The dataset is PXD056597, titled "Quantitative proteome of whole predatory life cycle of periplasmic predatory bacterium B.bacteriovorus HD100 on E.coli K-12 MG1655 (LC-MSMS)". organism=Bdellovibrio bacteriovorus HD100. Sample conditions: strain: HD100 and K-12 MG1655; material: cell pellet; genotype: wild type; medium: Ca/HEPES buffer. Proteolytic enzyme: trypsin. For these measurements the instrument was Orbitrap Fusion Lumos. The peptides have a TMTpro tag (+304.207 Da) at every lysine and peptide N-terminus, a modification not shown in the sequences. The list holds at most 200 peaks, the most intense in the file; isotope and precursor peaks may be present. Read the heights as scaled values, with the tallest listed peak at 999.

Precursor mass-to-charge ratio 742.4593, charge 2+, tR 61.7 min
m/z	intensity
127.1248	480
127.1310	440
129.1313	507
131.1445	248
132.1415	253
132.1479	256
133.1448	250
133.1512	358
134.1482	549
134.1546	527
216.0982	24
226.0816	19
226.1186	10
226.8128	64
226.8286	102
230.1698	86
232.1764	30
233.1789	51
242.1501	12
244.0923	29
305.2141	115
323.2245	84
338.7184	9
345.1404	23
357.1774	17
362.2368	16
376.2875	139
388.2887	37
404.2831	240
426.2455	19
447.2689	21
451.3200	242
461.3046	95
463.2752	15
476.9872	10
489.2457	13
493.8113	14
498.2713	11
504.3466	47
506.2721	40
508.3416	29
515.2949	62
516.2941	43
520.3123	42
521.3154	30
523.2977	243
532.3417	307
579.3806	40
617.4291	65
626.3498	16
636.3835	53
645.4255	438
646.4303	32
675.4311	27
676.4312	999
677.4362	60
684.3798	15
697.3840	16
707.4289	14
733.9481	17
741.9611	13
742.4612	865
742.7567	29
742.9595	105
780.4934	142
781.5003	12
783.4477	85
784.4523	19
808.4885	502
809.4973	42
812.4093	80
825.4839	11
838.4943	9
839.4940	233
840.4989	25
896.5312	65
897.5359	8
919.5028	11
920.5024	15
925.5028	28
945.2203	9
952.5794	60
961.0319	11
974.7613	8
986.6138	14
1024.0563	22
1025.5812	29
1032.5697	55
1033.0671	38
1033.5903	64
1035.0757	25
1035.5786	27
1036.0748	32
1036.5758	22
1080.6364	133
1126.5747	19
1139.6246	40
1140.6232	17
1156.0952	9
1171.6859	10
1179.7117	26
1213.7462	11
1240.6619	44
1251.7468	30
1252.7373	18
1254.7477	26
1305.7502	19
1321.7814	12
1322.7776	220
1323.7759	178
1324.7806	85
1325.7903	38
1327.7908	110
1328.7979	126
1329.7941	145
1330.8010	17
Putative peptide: VGALYPQK (0.99)
Modified residues: only the fixed ones
Theoretical neutral mass: 1482.9055 Da
Explained intensity: 73%
Cleavages seen: 7 of 7
Protein: Phosphoglucosamine mutase (glmM, Q6MLS4)
Location: 227-234
Taxon: Bdellovibrio bacteriovorus
Order taken from the database: none
Ion assignments:
* 127.1248 = reporter
* 127.1310 = reporter
* 129.1313 = reporter
* 131.1445 = reporter
* 132.1415 = reporter
* 132.1479 = reporter
* 133.1448 = reporter
* 133.1512 = reporter
* 134.1482 = reporter
* 134.1546 = reporter
* 226.1186 = internal PQ
* 242.1501 = internal GAL
* 305.2141 = whole tag
* 376.2875 = a1
* 404.2831 = b1
* 451.3200 = y1
* 461.3046 = b2
* 504.3466 = a3
* 532.3417 = b3
* 579.3806 = y2
* 617.4291 = a4
* 645.4255 = b4
* 646.4303 = b4 iso1
* 676.4312 = y3
* 677.4362 = y3 iso1
* 733.9481 = precursor-NH3 2+
* 742.4612 = precursor 2+
* 742.9595 = precursor 2+ iso1
* 780.4934 = a5
* 781.5003 = a5 iso1
* 808.4885 = b5
* 809.4973 = b5 iso1
* 839.4940 = y4
* 840.4989 = y4 iso1
* 952.5794 = y5
* 1080.6364 = y7